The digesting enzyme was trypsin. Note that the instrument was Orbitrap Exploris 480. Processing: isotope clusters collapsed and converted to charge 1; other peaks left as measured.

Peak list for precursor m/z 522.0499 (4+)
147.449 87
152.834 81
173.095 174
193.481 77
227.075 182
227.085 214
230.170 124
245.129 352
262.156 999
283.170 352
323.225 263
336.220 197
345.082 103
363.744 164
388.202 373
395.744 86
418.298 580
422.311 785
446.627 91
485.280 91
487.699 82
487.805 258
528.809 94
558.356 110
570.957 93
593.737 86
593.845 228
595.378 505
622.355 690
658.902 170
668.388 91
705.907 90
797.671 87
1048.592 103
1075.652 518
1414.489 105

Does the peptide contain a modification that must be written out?
Yes, list a TMTpro tag on the N-terminus, oxidation on M2, oxidation on M4 and a TMTpro tag on K9.

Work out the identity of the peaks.
y4: 485.280
y6++: 487.805
y7: 1075.652
y9++: 658.902
b1: 418.298
b3: 622.355
y8-NH3++: 593.845
b3-CH4SO: 558.356

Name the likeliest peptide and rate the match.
{"(tmtpro)-IM(ox)GM(ox)LQTGK(tmtpro)PVRN": 0.99}

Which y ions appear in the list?
y4, y6, y7 and y9.

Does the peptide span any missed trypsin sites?
It contains 1, located after R12.